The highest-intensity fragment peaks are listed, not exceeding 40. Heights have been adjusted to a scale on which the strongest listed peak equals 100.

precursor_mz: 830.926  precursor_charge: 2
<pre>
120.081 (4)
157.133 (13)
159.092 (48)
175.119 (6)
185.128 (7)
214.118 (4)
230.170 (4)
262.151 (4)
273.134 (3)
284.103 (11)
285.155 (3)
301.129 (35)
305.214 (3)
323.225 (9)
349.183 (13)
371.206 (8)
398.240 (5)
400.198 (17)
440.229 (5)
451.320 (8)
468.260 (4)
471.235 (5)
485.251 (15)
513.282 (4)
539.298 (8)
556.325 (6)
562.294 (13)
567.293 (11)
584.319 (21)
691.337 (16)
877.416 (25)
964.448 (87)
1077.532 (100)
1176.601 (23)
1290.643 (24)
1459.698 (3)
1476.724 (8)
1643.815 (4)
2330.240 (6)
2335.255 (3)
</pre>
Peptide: AIWNVISWENVSSR
Estimated confidence: 99%
Close rivals: -
Chemical formula: C75H113N21O22 | Calculated monoisotopic mass: 1659.8369 Da | Cleavages seen: 11 of 13 | Taxon: Python bivittatus | Measured neutral mass: 1659.837 Da | Residues the ladder does not order: A1-I2, N10-V11
Ions assigned:
- a2, 157.133
- imm. W, 159.092
- y1, 175.119
- b2, 185.128
- int NV, 214.118
- y2, 262.151
- int WN-CO, 273.134
- int WN, 301.129
- y3, 349.183
- b3, 371.206
- int WNV, 400.198
- b4, 485.251
- int IWNV, 513.282
- a5, 556.325
- y5, 562.294
- b5-NH3, 567.293
- b5, 584.319
- y6, 691.337
- y7, 877.416
- y8, 964.448
- y9, 1077.532
- y10, 1176.601
- y11, 1290.643
- y12-NH3, 1459.698
- y12, 1476.724

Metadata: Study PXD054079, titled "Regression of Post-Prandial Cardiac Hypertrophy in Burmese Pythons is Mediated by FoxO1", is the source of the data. Sample: Python bivittatus. Sample conditions: material: heart ventricle tissue; mixed: pooled feeding timepoints (TMT multiplex). Enzyme used for proteolysis: trypsin. The instrument used was Q Exactive HF-X. Fragment peaks have been charge-reduced to 1+ wherever their charge could be determined.